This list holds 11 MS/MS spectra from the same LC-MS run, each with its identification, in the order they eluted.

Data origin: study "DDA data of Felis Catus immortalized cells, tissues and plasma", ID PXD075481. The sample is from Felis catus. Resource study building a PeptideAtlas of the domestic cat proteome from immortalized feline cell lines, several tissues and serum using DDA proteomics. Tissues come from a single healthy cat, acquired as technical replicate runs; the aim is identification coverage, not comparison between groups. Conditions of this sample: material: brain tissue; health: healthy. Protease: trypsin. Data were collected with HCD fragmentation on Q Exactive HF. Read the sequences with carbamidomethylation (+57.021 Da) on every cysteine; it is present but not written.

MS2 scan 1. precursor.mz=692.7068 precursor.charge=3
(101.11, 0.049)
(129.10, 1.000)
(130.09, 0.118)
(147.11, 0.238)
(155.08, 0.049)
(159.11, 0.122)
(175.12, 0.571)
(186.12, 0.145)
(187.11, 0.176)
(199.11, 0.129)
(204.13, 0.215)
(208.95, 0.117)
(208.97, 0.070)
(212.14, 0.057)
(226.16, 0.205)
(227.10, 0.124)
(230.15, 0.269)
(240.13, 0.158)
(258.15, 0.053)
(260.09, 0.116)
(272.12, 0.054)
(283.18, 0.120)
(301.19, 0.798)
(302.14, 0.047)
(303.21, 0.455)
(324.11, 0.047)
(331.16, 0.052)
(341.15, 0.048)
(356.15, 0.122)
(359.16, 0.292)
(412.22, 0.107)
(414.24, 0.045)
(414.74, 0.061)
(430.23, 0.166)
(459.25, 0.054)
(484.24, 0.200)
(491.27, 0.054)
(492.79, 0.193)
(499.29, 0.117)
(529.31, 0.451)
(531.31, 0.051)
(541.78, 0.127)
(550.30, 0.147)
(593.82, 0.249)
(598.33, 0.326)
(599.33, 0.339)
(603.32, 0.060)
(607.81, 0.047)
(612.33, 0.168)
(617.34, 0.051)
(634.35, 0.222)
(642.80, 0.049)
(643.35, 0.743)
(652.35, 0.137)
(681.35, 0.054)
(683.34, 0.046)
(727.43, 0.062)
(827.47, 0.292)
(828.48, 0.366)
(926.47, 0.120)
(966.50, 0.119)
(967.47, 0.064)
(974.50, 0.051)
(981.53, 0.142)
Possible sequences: {"KPEEKPKEEPGKEAPTPGK": 0.99}
Calculated mass: 2075.0899 Da
Precursor error: +4.2 ppm
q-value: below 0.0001
Order not shown by the fragments: P6-E9, P10-G11, K12-A14, P15-T16
Peak annotations:
147.11  y(1) +K
204.13  y(2) +G
301.19  y(3) +P
499.29  y(5) +PT
827.47  y(8) +KEA
414.24  y(8)++
981.53  y(10) +PG
491.27  y(10)++
974.50  y(18)++
226.16  b(2) +KP
484.24  b(4) +EE
612.33  b(5) +K
129.10  y(1)-H2O
130.09  y(1)-NH3
186.12  y(2)-H2O
187.11  y(2)-NH3
283.18  y(3)-H2O
681.35  y(7)-H2O
101.11  a(1)
356.15  int. PEE
412.22  int. EPGK

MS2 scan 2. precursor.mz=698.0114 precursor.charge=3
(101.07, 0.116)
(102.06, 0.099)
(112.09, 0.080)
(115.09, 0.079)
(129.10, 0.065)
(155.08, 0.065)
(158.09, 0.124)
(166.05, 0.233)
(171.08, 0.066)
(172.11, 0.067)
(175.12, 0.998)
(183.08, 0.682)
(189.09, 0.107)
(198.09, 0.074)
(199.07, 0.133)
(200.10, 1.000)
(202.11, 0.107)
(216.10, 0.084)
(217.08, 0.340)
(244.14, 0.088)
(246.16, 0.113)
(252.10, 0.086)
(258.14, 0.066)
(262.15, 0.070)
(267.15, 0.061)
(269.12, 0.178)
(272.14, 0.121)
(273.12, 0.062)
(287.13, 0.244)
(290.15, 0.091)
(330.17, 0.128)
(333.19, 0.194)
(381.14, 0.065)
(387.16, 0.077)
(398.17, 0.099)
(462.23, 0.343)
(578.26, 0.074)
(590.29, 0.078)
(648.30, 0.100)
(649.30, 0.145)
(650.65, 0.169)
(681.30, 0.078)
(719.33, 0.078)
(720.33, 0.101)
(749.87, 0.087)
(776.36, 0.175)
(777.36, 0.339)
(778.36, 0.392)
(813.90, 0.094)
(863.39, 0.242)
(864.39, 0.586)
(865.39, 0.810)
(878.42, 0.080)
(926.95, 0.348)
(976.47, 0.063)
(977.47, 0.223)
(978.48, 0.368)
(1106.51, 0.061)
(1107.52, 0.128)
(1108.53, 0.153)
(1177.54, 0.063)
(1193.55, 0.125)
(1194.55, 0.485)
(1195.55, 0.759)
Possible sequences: {"AAPPEQPRPQEATESAGEAR": 0.90}
Calculated mass: 2090.9981 Da
Precursor error: +6.8 ppm
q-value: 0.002
Order not shown by the fragments: P7-T13, S15-E18
Peak annotations:
175.12  y(1) +R
246.16  y(2) +A
590.29  y(6)
719.33  y(7) +E
749.87  y(14)++
813.90  y(15)++ +Q
878.42  y(16)++ +E
926.95  y(17)++ +P
650.65  y(18)+++ +P
158.09  y(1)-NH3
287.13  y(6)-NH3++
115.09  a(2)
101.07  imm Q
102.06  imm E
112.09  imm R-NH3

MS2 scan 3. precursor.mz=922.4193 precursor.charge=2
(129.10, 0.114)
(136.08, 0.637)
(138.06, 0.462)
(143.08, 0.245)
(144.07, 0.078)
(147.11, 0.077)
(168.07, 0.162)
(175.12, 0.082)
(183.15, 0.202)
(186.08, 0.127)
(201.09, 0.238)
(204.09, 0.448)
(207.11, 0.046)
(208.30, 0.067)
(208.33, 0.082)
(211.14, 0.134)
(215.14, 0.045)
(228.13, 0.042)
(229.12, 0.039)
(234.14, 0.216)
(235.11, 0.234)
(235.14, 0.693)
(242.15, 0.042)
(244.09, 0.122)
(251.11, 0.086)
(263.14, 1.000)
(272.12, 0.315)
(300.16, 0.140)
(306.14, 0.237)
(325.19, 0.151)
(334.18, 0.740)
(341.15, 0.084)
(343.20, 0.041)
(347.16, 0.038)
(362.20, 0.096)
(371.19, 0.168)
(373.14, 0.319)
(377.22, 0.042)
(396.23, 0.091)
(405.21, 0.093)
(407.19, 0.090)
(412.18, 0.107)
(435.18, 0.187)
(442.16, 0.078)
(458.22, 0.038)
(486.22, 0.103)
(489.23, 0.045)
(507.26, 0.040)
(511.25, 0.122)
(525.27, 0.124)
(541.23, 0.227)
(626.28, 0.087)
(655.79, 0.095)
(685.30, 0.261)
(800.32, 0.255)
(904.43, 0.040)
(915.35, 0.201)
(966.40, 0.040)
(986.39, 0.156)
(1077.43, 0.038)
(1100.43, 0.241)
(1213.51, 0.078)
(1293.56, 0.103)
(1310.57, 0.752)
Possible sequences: {"VYAAEPLNADDCYQSK": 0.99}
Calculated mass: 1842.8094 Da
Precursor error: +7.9 ppm
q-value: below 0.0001
Order not shown by the fragments: V1-Y2
Peak annotations:
147.11  y(1) +K
234.14  y(2) +S
362.20  y(3) +Q
525.27  y(4) +Y
685.30  y(5) +C
800.32  y(6) +D
915.35  y(7) +D
986.39  y(8) +A
1100.43  y(9) +N
1213.51  y(10) +L
1310.57  y(11) +P
655.79  y(11)++
263.14  b(2) +VY
334.18  b(3) +A
405.21  b(4) +A
129.10  y(1)-H2O
507.26  y(4)-H2O
235.14  a(2)
377.22  a(4)
143.08  int. AA
183.15  int. PL-CO
201.09  int. AE
207.11  int. YA-CO
211.14  int. PL
228.13  int. LN
235.11  int. YA
272.12  int. AAE
306.14  int. YAA
325.19  int. PLN
396.23  int. PLNA
435.18  int. YAAE
511.25  int. PLNAD
626.28  int. PLNADD
136.08  imm Y

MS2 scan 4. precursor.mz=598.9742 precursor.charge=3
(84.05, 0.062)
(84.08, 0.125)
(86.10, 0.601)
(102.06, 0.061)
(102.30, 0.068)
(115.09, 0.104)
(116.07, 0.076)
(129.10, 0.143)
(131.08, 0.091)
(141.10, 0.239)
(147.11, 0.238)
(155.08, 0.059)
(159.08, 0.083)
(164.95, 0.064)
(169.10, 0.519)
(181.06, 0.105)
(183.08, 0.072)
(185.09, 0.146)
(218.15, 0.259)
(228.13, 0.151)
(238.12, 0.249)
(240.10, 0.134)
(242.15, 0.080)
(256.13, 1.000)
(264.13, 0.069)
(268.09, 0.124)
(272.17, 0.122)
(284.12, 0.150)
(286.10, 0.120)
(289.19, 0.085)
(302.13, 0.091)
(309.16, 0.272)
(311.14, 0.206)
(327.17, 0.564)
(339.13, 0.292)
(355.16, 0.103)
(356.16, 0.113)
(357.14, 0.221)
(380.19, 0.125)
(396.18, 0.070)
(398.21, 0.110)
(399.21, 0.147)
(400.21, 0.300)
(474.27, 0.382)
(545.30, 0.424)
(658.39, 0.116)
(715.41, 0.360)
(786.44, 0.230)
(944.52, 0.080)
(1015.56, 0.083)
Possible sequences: {"(pyro)-QSSAPASPAASAAGLAGQAAK": 0.99}
Calculated mass: 1793.8908 Da
Precursor error: +5.6 ppm
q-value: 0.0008
Order not shown by the fragments: Q1-S3, P5-A9, S11-A12, G17-Q18
Peak annotations:
147.11  y(1) +K
218.15  y(2) +A
289.19  y(3) +A
474.27  y(5) +GQ
545.30  y(6) +A
658.39  y(7) +L
715.41  y(8) +G
786.44  y(9) +A
944.52  y(11) +SA
1015.56  y(12) +A
286.10  b(3) +(pyro)-QSS
357.14  b(4) +A
129.10  y(1)-H2O
181.06  b(2)-H2O
268.09  b(3)-H2O
339.13  b(4)-H2O
84.05  a(1)
238.12  int. SAP-H2O
242.15  int. AGL
256.13  int. SAP
327.17  int. SAPA
398.21  int. PAASA
84.08  imm K-NH3
86.10  imm L/I

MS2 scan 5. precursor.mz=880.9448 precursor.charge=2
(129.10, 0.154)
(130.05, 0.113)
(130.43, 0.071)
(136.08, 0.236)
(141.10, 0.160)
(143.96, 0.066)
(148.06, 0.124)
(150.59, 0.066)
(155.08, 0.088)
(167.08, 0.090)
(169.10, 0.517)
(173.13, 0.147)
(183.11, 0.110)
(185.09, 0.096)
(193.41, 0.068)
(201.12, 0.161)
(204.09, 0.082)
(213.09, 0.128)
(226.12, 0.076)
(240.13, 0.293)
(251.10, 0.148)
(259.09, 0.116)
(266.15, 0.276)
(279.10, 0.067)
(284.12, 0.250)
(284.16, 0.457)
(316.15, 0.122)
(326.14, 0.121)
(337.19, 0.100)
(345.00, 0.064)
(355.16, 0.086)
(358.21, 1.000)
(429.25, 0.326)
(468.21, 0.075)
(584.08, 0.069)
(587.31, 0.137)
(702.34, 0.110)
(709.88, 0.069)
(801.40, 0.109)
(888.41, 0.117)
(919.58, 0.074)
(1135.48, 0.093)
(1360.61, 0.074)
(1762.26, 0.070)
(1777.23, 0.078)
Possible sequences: {"VTTVDSTQQVDGTAPGGK": 0.90}
Calculated mass: 1759.8588 Da
Precursor error: +9.2 ppm
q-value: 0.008
Order not shown by the fragments: V1-T2, T3-V4, D5-Q9, G12-T13, P15-K18
Peak annotations:
358.21  y(4)
429.25  y(5) +A
587.31  y(7) +GT
702.34  y(8) +D
801.40  y(9) +V
1360.61  y(14)
201.12  b(2) +VT
129.10  y(1)-H2O
183.11  b(2)-H2O
284.16  b(3)-H2O
173.13  a(2)
226.12  int. APG
316.15  int. TVD

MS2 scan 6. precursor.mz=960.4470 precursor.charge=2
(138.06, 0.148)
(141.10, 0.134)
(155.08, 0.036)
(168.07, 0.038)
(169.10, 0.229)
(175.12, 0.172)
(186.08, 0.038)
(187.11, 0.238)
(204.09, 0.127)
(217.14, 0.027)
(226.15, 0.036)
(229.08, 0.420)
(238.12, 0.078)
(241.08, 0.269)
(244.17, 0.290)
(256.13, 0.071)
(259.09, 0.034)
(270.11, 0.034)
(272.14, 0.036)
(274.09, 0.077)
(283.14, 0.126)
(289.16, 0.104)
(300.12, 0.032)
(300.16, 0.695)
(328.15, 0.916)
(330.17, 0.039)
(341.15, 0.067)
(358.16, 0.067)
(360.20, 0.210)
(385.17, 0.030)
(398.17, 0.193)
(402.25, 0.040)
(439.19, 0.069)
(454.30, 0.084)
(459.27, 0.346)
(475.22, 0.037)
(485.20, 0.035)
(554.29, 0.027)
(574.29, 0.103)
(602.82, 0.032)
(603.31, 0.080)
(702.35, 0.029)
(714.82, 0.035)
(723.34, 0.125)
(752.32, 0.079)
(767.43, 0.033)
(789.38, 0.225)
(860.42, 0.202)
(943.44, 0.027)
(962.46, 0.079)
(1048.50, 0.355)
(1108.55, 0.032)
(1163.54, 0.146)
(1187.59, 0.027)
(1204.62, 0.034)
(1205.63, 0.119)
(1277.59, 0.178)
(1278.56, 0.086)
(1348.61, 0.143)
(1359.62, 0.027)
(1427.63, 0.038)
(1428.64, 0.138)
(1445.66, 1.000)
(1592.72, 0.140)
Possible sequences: {"(ac)-ADVFPANDSTASQDVANR": 0.99}
Calculated mass: 1918.8657 Da
Precursor error: +7.2 ppm
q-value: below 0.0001
Order not shown by the fragments: A1-D2, A6-N7, S9-T10
Peak annotations:
175.12  y(1) +R
289.16  y(2) +N
360.20  y(3) +A
459.27  y(4) +V
574.29  y(5) +D
702.35  y(6) +Q
789.38  y(7) +S
860.42  y(8) +A
1048.50  y(10) +ST
1163.54  y(11) +D
1348.61  y(13) +AN
1445.66  y(14) +P
723.34  y(14)++
1592.72  y(15) +F
229.08  b(2) +(ac)-AD
328.15  b(3) +V
475.22  b(4) +F
272.14  y(2)-NH3
1428.64  y(14)-NH3
714.82  y(14)-NH3++
300.16  a(3)
141.10  int. PA-CO
169.10  int. PA
283.14  int. PAN
398.17  int. PAND
485.20  int. PANDS

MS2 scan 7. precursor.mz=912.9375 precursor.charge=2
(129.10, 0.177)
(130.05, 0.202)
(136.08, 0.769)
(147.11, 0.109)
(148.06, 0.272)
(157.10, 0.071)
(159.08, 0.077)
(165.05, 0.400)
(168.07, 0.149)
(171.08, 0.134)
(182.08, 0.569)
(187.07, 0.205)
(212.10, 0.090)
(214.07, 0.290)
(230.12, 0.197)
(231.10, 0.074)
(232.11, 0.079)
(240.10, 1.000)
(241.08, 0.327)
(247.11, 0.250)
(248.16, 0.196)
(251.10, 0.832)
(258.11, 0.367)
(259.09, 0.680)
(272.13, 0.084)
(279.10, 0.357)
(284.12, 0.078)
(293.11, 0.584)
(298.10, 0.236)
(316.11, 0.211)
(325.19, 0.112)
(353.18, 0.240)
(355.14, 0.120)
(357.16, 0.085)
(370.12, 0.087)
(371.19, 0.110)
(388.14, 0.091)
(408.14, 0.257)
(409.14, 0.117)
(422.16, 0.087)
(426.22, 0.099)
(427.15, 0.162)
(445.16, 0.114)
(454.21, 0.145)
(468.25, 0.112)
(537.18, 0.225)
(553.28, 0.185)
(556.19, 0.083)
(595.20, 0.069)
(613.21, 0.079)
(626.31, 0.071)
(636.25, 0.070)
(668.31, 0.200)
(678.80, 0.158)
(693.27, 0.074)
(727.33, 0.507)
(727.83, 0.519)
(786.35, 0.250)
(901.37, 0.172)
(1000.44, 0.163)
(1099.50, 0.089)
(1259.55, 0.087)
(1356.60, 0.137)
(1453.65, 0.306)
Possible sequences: {"AGRLPACVVDCGTGYTK": 0.90}
Calculated mass: 1823.8658 Da
Precursor error: -3.0 ppm
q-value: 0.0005
Order not shown by the fragments: A1-A6, G12-T13, G14-Y15
Peak annotations:
147.11  y(1) +K
248.16  y(2) +T
468.25  y(4) +GY
626.31  y(6) +GT
786.35  y(7) +C
901.37  y(8) +D
1000.44  y(9) +V
1099.50  y(10) +V
1259.55  y(11) +C
129.10  y(1)-H2O
136.08  imm Y

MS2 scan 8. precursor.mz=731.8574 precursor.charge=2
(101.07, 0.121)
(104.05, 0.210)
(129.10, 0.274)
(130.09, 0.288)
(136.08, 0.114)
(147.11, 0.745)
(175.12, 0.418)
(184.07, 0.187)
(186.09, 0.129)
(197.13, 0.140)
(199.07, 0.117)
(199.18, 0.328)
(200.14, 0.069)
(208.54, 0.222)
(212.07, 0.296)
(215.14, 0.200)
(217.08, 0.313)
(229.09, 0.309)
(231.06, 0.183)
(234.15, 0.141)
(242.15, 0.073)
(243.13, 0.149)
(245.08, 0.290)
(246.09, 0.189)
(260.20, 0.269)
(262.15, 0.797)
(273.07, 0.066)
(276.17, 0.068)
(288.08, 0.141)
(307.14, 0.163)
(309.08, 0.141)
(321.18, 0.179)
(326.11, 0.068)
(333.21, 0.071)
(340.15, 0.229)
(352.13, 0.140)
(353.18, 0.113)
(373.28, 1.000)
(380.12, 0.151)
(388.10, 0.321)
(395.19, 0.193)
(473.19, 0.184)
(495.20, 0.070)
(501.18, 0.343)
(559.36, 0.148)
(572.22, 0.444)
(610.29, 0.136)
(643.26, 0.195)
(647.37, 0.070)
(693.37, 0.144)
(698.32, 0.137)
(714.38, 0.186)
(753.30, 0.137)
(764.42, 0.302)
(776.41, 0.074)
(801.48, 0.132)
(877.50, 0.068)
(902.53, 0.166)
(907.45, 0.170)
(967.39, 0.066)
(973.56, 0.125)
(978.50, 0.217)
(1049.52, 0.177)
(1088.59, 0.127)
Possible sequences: {"NNGGAAAMENLSSVK": 0.99}
Calculated mass: 1461.6882 Da
Precursor error: +8.2 ppm
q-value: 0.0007
Order not shown by the fragments: G3-A5, N10-S12, S13-V14
Peak annotations:
147.11  y(1) +K
333.21  y(3) +SV
647.37  y(6) +NLS
776.41  y(7) +E
907.45  y(8) +M
978.50  y(9) +A
1049.52  y(10) +A
229.09  b(2) +NN
129.10  y(1)-H2O
130.09  y(1)-NH3
212.07  b(2)-NH3
326.11  b(4)-NH3
186.09  int. GGA
104.05  imm M

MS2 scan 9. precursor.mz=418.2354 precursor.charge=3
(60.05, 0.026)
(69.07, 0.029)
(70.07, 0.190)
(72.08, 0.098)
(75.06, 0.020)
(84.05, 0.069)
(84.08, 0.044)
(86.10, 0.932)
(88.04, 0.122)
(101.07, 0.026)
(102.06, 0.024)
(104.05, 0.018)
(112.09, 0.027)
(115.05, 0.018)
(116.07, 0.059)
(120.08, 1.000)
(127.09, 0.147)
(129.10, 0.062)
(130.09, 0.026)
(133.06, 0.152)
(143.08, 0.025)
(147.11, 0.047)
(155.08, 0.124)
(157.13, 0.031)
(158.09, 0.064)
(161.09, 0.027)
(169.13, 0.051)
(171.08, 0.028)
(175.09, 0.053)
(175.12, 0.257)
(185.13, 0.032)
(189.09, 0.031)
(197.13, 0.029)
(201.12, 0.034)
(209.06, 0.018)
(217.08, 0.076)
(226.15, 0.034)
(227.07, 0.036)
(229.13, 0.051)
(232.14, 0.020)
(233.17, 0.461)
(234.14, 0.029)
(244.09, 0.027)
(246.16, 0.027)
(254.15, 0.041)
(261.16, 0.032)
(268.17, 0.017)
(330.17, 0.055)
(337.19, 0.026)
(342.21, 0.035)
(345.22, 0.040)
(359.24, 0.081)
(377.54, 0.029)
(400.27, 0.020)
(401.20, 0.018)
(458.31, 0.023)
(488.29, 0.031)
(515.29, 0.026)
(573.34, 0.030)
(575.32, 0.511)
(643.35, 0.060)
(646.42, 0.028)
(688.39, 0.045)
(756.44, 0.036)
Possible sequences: {"DQGPVIQDRPK": 0.90}
Calculated mass: 1251.6571 Da
Precursor error: +21.7 ppm
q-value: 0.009
Order not shown by the fragments: D1-Q2, G3-V5, R9-P10
Peak annotations:
147.11  y(1) +K
400.27  y(3) +RP
515.29  y(4) +D
643.35  y(5) +Q
756.44  y(6) +I
244.09  b(2) +DQ
129.10  y(1)-H2O
130.09  y(1)-NH3
226.15  y(2)-H2O
227.07  b(2)-NH3
88.04  a(1)
254.15  int. GPV
70.07  imm P
72.08  imm V
84.05  imm Q-NH3
84.08  imm K-NH3
86.10  imm L/I
101.07  imm Q
112.09  imm R-NH3

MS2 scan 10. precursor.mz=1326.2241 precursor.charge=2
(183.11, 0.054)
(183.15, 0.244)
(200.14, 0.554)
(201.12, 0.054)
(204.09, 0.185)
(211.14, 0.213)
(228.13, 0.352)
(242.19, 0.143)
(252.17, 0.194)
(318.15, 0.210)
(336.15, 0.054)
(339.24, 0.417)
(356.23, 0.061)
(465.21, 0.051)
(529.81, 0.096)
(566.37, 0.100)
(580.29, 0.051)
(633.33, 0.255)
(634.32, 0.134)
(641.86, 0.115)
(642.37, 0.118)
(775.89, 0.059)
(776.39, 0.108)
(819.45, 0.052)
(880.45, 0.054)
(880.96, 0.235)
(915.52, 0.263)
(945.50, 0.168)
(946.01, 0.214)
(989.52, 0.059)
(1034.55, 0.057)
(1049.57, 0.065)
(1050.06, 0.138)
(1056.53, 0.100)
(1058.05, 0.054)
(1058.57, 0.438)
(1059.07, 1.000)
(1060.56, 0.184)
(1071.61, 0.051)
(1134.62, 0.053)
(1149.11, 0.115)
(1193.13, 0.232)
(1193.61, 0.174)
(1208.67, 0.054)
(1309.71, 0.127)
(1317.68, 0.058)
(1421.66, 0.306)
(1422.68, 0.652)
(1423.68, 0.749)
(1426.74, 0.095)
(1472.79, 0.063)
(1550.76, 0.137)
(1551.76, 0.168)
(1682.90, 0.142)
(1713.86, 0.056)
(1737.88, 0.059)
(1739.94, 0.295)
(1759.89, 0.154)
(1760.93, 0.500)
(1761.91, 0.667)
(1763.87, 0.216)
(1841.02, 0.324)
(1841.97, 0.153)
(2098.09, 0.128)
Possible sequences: {"FSTFAGSITGPLYTHRPPSVTISSK": 0.90}
Calculated mass: 2650.3755 Da
Precursor error: +21.9 ppm
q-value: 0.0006
Order not shown by the fragments: F1-T3, F4-A5, G6-I8, P11-L12, P17-K25
Peak annotations:
915.52  y(9)
1071.61  y(10) +R
1208.67  y(11) +H
1309.71  y(12) +T
1472.79  y(13) +Y
1682.90  y(15) +PL
1739.94  y(16) +G
1841.02  y(17) +T
2098.09  y(20) +GSI
1049.57  y(20)++
336.15  b(3) +FST
318.15  b(3)-H2O
465.21  b(4)-H2O
1050.06  b(20)-H2O++
1317.68  p-NH3++

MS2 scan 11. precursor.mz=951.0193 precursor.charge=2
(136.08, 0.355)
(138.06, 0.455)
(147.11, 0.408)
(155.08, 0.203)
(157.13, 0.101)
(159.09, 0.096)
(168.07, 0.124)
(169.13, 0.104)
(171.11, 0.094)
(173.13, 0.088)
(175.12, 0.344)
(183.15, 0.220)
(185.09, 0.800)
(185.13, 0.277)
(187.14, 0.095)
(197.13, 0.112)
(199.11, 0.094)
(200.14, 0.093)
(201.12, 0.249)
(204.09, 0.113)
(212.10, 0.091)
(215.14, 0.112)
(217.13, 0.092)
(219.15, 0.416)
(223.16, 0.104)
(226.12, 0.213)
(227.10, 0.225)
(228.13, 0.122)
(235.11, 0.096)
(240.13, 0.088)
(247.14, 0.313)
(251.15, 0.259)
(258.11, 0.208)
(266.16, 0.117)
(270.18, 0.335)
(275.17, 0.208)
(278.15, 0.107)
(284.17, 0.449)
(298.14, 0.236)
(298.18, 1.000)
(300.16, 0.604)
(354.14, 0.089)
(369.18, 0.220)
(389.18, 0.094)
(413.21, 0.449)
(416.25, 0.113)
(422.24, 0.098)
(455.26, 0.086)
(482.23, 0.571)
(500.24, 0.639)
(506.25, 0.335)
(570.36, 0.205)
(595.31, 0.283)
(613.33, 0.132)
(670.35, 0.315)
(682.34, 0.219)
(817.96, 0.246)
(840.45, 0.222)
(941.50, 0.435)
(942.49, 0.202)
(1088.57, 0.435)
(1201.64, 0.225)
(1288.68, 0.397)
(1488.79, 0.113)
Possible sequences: {"(ac)-AALDSLSLFTGLGLSEHK": 0.85}
Calculated mass: 1899.9942 Da
Precursor error: +15.7 ppm
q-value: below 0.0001
Order not shown by the fragments: A1-A2, G11-L12, L14-S15
Peak annotations:
147.11  y(1) +K
284.17  y(2) +H
670.35  y(6)
840.45  y(8) +GL
941.50  y(9) +T
1088.57  y(10) +F
1201.64  y(11) +L
185.09  b(2) +(ac)-AA
298.18  b(3) +L
413.21  b(4) +D
500.24  b(5) +S
613.33  b(6) +L
1288.68  b(13)
1488.79  b(15) +LS
266.16  y(2)-H2O
482.23  b(5)-H2O
595.31  b(6)-H2O
682.34  b(7)-H2O
270.18  a(3)
942.49  p-NH3++
157.13  int. AL-CO
171.11  int. GL
173.13  int. SL-CO
185.13  int. AL
201.12  int. SL
228.13  int. GLG
300.16  int. ALD
354.14  int. SEH